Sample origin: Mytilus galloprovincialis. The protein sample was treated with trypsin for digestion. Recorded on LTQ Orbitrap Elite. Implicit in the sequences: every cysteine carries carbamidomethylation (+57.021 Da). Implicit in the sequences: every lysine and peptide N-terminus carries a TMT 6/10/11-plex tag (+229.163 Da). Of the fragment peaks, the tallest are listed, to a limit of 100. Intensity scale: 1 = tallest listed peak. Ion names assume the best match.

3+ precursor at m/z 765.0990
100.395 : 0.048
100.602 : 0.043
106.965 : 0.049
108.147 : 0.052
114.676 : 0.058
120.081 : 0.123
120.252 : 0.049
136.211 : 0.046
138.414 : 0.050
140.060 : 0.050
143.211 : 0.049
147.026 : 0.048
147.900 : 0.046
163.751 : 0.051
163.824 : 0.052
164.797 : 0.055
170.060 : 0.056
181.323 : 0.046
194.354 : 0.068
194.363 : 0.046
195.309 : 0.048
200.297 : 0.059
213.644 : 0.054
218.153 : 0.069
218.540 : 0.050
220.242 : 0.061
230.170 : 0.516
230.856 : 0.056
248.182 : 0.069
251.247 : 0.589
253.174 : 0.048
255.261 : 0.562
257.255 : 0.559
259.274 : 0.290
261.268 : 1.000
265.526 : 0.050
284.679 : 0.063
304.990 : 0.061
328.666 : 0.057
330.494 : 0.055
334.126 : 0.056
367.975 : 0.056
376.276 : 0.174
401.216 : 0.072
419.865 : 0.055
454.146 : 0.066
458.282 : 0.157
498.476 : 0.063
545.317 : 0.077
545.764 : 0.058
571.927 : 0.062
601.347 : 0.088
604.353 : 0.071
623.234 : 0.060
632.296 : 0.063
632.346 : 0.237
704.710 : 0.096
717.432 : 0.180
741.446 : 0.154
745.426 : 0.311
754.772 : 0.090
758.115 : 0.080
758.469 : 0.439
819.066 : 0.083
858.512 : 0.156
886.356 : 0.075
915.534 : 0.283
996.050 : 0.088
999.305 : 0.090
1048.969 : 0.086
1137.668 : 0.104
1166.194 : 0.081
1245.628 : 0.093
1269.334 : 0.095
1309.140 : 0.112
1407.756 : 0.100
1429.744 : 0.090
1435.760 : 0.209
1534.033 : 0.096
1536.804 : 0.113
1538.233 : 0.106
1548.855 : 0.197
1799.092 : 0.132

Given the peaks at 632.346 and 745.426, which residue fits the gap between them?
Observed 113.080, residue mass 113.084, matched to leucine or isoleucine (L/I).

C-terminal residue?
Lysine, symbol K.

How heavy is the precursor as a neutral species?
That works out to 2292.275 Da: (m/z − 1.00728) × 3.

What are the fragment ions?
y1 +K: 376.276
y4 +PER: 758.469
y11: 1435.760
y12 +L: 1548.855
b2 +LD: 458.282
b3 +S: 545.317
b4 +S: 632.346
b5 +I: 745.426
b6 +L: 858.512
b7 +G: 915.534
y4-NH3: 741.446
a4: 604.353
a5: 717.432
immonium F: 120.081
intact tag: 230.170

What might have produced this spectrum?
1. LDSSILGFTVSADPERK 99%

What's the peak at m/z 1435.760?
The ion y11 accounts for m/z 1435.760: the last 11 residues (GFTVSADPERK), charge 1+.

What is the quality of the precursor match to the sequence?
Error in ppm: +0.9 (calculated m/z 765.0983).